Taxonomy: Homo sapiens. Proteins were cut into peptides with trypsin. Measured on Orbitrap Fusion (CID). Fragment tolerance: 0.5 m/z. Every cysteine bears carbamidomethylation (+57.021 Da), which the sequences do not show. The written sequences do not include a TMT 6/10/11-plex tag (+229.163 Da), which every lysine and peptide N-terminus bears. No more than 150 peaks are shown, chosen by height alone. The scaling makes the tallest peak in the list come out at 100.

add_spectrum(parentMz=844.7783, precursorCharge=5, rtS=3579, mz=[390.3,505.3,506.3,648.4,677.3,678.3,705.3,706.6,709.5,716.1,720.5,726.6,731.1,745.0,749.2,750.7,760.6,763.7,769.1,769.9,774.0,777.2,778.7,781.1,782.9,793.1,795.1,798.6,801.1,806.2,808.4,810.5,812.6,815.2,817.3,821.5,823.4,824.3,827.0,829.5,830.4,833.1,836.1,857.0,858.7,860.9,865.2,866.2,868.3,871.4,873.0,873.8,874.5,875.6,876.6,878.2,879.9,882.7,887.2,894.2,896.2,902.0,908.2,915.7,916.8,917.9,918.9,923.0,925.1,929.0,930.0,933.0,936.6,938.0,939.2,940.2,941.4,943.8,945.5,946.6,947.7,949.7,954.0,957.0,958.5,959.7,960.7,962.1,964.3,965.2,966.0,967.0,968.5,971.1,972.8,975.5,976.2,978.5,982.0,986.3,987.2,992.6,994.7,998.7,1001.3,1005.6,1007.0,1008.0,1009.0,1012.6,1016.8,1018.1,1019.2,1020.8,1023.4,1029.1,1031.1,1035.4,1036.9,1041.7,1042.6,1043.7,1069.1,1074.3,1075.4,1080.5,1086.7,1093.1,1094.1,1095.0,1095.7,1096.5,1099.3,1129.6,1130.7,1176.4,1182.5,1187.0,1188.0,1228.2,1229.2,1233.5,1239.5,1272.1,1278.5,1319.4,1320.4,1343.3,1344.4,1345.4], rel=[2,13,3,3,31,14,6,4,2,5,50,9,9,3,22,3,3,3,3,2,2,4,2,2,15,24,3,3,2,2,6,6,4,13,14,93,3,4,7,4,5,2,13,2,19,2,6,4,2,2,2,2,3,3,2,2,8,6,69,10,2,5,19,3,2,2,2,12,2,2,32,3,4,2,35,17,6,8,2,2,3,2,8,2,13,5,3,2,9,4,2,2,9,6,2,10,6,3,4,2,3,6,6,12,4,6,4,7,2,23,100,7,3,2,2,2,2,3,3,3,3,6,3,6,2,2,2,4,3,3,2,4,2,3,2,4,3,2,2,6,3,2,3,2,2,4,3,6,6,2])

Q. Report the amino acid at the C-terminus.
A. Arginine, i.e. R.

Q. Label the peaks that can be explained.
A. 648.4 y5 | 705.3 y6 | 865.2 y7 | 964.3 y8 | 731.1 y16+++ | 793.1 y18+++ | 836.1 y19+++ | 505.3 b2 | 677.3 b4 | 824.3 b5 | 939.2 b6 | 858.7 b12++ | 923.0 b13++ | 958.5 b14++ | 506.3 b2 isotope | 678.3 b4 isotope | 866.2 y7 isotope | 940.2 b6 isotope | 965.2 y8 isotope

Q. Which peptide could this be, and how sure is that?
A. CDGDFDCEDRTDEANCPTKRPEEVCGPTQFR - near certain

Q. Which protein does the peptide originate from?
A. Basement membrane-specific heparan sulfate proteoglycan core protein (HSPG2, P98160), residues 344 to 374.

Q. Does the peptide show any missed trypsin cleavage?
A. The enzyme failed to cut after R10 and K19, giving a count of 2.

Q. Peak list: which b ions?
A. b2, b4, b5, b6, b12, b13 and b14.

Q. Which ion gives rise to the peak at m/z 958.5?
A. At m/z 958.5 the ion is b14++, which denotes the first 14 residues (CDGDFDCEDRTDEA), charge 2+.